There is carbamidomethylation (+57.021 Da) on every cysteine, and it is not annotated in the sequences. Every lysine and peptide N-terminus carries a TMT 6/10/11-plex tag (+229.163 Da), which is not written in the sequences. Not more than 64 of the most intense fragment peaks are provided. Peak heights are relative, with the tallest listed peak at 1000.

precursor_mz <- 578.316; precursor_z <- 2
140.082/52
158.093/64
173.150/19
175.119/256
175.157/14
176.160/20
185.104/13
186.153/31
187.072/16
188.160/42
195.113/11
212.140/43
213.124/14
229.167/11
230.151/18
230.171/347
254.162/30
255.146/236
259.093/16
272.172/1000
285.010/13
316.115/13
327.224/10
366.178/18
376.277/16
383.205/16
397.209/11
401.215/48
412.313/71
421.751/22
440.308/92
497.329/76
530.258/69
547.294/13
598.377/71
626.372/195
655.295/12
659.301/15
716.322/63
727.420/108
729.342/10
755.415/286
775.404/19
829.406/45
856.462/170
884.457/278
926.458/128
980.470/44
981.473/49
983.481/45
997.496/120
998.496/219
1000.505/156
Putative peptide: PLGEEEPR (secure)
Calculated mass: 1154.6134 Da
Intensity explained: 75%
Backbone bonds with an ion: 7 of 7
Identified fragments:
140.082/52 (unknown)
158.093/64 (y1-NH3)
173.150/19 (unknown)
175.119/256 (y1)
175.157/14 (unknown)
176.160/20 (unknown)
185.104/13 (unknown)
186.153/31 (unknown)
187.072/16 (internal GE)
188.160/42 (unknown)
195.113/11 (unknown)
212.140/43 (unknown)
213.124/14 (unknown)
229.167/11 (unknown)
230.151/18 (unknown)
230.171/347 (whole tag)
254.162/30 (y2-H2O)
255.146/236 (y2-NH3)
259.093/16 (internal EE)
272.172/1000 (y2)
285.010/13 (unknown)
316.115/13 (internal GEE)
327.224/10 (b1)
366.178/18 (unknown)
376.277/16 (unknown)
383.205/16 (y3-H2O)
397.209/11 (unknown)
401.215/48 (y3)
412.313/71 (a2)
421.751/22 (unknown)
440.308/92 (b2)
497.329/76 (b3)
530.258/69 (y4)
547.294/13 (unknown)
598.377/71 (a4)
626.372/195 (b4)
655.295/12 (unknown)
659.301/15 (y5)
716.322/63 (y6)
727.420/108 (a5)
729.342/10 (unknown)
755.415/286 (b5)
775.404/19 (unknown)
829.406/45 (y7)
856.462/170 (a6)
884.457/278 (b6)
926.458/128 (unknown)
980.470/44 (unknown)
981.473/49 (unknown)
983.481/45 (unknown)
997.496/120 (unknown)
998.496/219 (unknown)
1000.505/156 (unknown)

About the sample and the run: Species of origin: Mus musculus. Conditions of this sample: material: spinal cord, Triton X-100 insoluble fraction; extract: 0.5% Triton X-100 insoluble fraction. Protein digestion was performed with trypsin. Measurements were performed with Orbitrap Fusion Lumos as the instrument.